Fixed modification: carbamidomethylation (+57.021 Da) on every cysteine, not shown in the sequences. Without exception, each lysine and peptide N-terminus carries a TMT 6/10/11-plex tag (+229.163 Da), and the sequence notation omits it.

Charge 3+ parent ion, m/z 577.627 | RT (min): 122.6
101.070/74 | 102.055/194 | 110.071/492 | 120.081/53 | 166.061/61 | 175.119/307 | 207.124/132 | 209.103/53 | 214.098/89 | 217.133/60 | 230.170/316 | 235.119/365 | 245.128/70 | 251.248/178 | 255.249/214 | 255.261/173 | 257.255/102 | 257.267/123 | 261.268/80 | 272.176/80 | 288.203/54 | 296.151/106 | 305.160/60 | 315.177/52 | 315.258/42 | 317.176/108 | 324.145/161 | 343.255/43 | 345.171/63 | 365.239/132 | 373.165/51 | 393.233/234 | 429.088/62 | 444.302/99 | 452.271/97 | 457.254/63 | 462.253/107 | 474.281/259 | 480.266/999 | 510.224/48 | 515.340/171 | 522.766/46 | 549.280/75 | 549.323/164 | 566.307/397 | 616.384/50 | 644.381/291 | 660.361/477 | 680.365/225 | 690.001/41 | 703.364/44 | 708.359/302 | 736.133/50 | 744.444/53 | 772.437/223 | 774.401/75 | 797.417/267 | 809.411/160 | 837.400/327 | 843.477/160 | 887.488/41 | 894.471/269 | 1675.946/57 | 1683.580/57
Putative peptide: YSPMEPHWWIR [high, 99%]
Elemental formula: C80[13C]4H116N19[15N]O18S
Calculated mass: 1729.8602 Da
Bonds covered: 9 of 10
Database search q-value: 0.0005
Annotated peaks:
  480.266 b2
  110.071 imm(H)
  660.361 y4
  235.119 PH internal
  837.400 b5
  230.170 intact tag
  175.119 y1
  708.359 b4
  894.471 y6
  797.417 y5
  474.281 y3
  393.233 b1
  680.365 a4
  102.055 imm(E)
  549.323 a3
  324.145 HW internal
  809.411 a5
  207.124 PH-CO internal
  365.239 a1
  462.253 b2-H2O
  296.151 HW-CO internal
  452.271 a2
  457.254 y3-NH3
  345.171 WW-CO internal
  288.203 y2
  373.165 WW internal
  510.224 HWW internal
Probably mixed in: LTAEQALAHPFFR, charge 3, m/z 577.33; its peaks: b2 444.302, b3 515.340, y4 566.307, b4 644.381, y5 703.364, b5 772.437, y6 774.401, b6 843.477, y7 887.488

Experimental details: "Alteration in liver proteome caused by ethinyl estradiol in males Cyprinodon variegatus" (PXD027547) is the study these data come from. Organism(s): Cyprinodon variegatus. The digestion used trypsin. For these measurements the instrument was LTQ Orbitrap Elite.